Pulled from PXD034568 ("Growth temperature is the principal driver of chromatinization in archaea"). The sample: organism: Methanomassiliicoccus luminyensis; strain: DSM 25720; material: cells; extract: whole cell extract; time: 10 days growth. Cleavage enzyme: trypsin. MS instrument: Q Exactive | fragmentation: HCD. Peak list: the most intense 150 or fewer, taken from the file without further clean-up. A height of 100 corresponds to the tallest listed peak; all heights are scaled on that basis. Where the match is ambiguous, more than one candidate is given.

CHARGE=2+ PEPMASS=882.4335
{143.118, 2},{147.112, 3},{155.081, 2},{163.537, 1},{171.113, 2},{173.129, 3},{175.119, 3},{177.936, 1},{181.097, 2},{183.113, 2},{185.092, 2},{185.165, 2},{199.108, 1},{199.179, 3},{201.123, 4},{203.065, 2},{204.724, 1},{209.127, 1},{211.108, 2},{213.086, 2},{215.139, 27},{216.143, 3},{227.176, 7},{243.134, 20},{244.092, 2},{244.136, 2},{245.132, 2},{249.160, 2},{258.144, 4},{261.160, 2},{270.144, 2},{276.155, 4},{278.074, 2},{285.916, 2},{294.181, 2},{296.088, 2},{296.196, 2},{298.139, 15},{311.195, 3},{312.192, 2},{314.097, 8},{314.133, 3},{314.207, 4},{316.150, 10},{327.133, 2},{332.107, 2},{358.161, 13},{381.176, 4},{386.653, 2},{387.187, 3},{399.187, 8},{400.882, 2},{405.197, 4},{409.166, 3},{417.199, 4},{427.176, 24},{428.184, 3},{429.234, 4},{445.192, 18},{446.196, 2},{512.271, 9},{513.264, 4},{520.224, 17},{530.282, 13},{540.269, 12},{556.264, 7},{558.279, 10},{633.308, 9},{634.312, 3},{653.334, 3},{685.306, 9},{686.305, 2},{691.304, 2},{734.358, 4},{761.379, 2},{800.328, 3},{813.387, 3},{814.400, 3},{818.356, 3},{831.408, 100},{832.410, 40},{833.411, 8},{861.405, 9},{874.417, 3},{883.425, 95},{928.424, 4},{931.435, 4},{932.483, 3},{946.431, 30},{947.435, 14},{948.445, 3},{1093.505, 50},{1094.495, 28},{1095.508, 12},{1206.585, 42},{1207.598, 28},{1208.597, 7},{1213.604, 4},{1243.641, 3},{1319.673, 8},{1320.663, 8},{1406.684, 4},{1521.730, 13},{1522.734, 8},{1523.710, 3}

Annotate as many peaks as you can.
147.112 → y1
171.113 → int PT-CO
173.129 → int SI-CO
181.097 → int PT-H2O
183.113 → int SI-H2O
185.092 → int DP-CO
199.108 → int PT
199.179 → int IL-CO
201.123 → int SI
203.065 → int N(+0.98)S
213.086 → int DP
215.139 → a2
216.143 → a2 isotope
227.176 → int IL
243.134 → b2
244.136 → b2 isotope
258.144 → y2-H2O
261.160 → int LF
276.155 → y2
294.181 → int PTL-H2O
296.196 → int SIL-H2O
298.139 → int N(+0.98)SI-H2O
312.192 → int PTL
314.097 → int EN(+0.98)S-H2O
314.133 → int DPT
314.207 → int SIL
316.150 → int N(+0.98)SI
332.107 → int EN(+0.98)S
358.161 → b3
387.187 → y3-H2O
405.197 → y3
417.199 → a4
427.176 → b4-H2O
428.184 → b4-H2O isotope
429.234 → int N(+0.98)SIL
445.192 → b4
446.196 → b4 isotope
520.224 → y4
530.282 → a5
540.269 → b5-H2O
556.264 → int PTLDE
558.279 → b5
633.308 → y5
634.312 → y5 isotope
685.306 → int PTLDEE
686.305 → int PTLDEE isotope
734.358 → y6
831.408 → y7
832.410 → y7 isotope
833.411 → y7 2nd isotope
928.424 → y8-H2O
946.431 → y8
947.435 → y8 isotope
948.445 → y8 2nd isotope
1093.505 → y9
1206.585 → y10
1207.598 → y10 isotope
1208.597 → y10 2nd isotope
1319.673 → y11
1521.730 → y13
1522.734 → y13 isotope

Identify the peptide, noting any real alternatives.
IEN(+0.98)SILFDPTLDEEK (confidence 0.99)

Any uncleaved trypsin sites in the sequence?
The peptide contains none.

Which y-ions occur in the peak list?
y1, y2, y3, y4, y5, y6, y7, y8, y9, y10, y11 and y13.

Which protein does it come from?
Exosome complex component Rrp42 (rrp42, R9T4J8, Methanomassiliicoccus intestinalis), residues 191 to 205.

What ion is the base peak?
m/z 831.408 is identified as y7, representing the last 7 residues (PTLDEEK), charge 1+.